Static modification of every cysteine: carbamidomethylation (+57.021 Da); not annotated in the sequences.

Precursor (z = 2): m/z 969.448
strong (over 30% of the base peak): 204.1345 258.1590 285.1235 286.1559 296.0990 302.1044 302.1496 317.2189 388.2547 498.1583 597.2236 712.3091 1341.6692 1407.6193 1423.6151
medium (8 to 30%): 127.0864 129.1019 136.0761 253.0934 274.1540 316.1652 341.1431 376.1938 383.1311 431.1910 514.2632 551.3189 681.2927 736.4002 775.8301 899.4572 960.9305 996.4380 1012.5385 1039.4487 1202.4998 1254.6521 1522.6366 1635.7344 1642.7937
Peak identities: 204.1345 y2 +GK, 317.2189 y3 +I, 388.2547 y4 +A, 551.3189 y5 +Y, 736.4002 y7 +AN, 899.4572 y8 +Y, 1012.5385 y9 +L, 1254.6521 y11 +NQ, 1341.6692 y12 +S, 1642.7937 y15 +SDV, 296.0990 b2 +[Carbamyl]-DH, 383.1311 b3 +S, 498.1583 b4 +D, 597.2236 b5 +V, 1039.4487 b9, 1202.4998 b10 +Y, 775.8301 b13^2 +ANY, 129.1019 y1-H2O, 960.9305 precursor-NH3^2, 136.0761 imm. Y
Candidate sequences:
1. [Carbamyl]-DHSDVSNQLYANYAIGK [medium, 70%]
Precursor neutral mass: 1936.881 Da

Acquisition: The sample under study is from Arabidopsis thaliana. Conditions of this sample: strain: Columbia-0; genotype: wild type. Cleavage enzyme: trypsin. Measured on Q Exactive HF (HCD).